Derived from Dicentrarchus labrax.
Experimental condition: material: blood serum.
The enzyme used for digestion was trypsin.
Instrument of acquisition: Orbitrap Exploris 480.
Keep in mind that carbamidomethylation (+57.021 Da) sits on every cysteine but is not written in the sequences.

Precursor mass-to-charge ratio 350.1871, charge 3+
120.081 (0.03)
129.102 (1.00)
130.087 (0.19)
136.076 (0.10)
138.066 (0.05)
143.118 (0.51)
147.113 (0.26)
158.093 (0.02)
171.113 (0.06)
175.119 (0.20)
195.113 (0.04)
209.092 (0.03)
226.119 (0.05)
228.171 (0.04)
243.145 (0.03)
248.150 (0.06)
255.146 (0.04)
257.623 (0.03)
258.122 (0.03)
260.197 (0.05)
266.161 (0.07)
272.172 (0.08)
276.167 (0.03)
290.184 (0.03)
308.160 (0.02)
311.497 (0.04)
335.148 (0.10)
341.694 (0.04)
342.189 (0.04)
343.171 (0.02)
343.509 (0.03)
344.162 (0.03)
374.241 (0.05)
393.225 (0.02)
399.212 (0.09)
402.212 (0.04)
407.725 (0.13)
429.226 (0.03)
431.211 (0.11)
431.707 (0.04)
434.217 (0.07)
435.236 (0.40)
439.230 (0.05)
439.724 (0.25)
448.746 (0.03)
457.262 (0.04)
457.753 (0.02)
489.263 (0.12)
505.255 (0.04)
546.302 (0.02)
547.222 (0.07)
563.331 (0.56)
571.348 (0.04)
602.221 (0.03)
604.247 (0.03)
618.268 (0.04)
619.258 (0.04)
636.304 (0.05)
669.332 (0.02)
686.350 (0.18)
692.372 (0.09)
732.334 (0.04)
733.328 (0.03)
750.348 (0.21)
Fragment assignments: 147.113 -> y1 +K, 260.197 -> y2 +I, 374.241 -> y3 +N, 489.263 -> y4 +D, 636.304 -> y5 +M[Oxidation], 750.348 -> y6 +N, 439.724 -> y7²⁺ +K, 171.113 -> b2 +AV, 129.102 -> y1-H2O, 130.087 -> y1-NH3, 686.350 -> y6-CH4SO, 732.334 -> y6-H2O, 407.725 -> y7-CH4SO²⁺, 431.211 -> y7-NH3²⁺, 143.118 -> a2
Call: AVKNM[Oxidation]DNIK
Confidence: 0.99
Formula: C43H77N13O15S | Monoisotopic mass: 1047.5383 Da | Precursor mass error: +1.1 ppm | Intensity explained: 51% | Bond coverage: 7 of 8 | Precursor neutral mass: 1047.539 Da | Order taken from the database: A1-V2